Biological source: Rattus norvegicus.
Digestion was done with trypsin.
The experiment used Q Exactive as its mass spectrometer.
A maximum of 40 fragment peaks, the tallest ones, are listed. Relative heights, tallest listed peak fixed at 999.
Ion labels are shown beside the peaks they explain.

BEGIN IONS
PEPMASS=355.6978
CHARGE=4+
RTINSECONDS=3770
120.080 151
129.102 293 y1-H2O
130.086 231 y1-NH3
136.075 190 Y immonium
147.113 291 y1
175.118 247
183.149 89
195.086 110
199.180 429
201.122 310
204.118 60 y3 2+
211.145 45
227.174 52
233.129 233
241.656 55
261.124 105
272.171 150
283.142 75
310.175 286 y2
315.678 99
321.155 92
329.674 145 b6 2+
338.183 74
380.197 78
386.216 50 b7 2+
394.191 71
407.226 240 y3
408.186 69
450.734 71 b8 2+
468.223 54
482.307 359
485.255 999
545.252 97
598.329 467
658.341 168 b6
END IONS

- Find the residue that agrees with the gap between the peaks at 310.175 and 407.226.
  Observed difference: 97.051. Matching residue: proline (P). Residue mass: 97.053.

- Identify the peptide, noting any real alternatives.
  IGHNVHLELPYK
Conf.: 0.99
Runners-up: none in contention

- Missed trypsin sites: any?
  No missed cleavages.

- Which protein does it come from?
  Titin (Ttn, A0A8I5ZUN3), residues 27902 to 27913.

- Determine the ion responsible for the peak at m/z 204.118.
  m/z 204.118 is labelled y3 2+, which refers to the last 3 residues (PYK), charge 2+.

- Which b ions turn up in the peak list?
  b6, b7 and b8.